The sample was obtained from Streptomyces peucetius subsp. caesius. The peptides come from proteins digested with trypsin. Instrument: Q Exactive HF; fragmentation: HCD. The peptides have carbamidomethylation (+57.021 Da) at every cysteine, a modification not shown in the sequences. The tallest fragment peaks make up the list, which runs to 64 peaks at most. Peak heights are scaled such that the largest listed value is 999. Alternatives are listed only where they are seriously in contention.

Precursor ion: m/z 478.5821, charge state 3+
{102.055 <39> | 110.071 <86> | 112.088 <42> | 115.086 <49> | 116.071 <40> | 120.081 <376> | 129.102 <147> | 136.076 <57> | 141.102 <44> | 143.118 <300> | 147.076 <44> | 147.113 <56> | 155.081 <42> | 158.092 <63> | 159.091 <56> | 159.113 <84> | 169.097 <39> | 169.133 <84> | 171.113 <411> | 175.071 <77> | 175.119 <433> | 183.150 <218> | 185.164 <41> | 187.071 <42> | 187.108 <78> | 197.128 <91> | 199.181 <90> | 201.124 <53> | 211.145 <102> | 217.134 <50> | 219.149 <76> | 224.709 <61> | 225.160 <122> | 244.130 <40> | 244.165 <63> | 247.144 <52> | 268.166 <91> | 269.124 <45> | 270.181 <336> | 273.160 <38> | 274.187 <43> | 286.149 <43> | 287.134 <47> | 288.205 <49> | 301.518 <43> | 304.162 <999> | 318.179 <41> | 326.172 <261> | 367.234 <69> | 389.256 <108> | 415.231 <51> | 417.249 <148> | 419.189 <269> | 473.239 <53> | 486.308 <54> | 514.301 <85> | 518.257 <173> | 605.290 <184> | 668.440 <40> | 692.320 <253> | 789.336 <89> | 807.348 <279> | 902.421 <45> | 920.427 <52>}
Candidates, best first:
- VAVFPLDSSVDER (confidence 99%)
Modified residues: none | Chemical formula: C63H100N16O22 | Monoisotopic mass: 1432.7198 Da | Precursor mass error: +3.2 ppm | Bonds covered: 11 of 12 | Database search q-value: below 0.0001 | From protein: SCO5389 family protein (OGH68_25140, A0ABY6IER8) | Residues the ladder does not order: V1-A2
Assigned peaks:
ion	m/z
y1	175.119
y2	304.162
y3	419.189
y4	518.257
y5	605.290
y6	692.320
y7	807.348
y8	920.427
b2	171.113
b3	270.181
b4	417.249
b5	514.301
y1-NH3	158.092
y2-H2O	286.149
y2-NH3	287.134
y7-H2O	789.336
y8-H2O	902.421
a2	143.118
a4	389.256
a5	486.308
internal SS-CO	147.076
internal SV-CO	159.113
internal SV-H2O	169.097
internal SS	175.071
internal PL-CO	183.150
internal SV	187.108
internal PL	211.145
internal VF-CO	219.149
internal VF	247.144
internal AVF	318.179
internal PLD	326.172
internal AVFP	415.231
internal FPLD	473.239
immonium E	102.055
immonium R-NH3	112.088
immonium F	120.081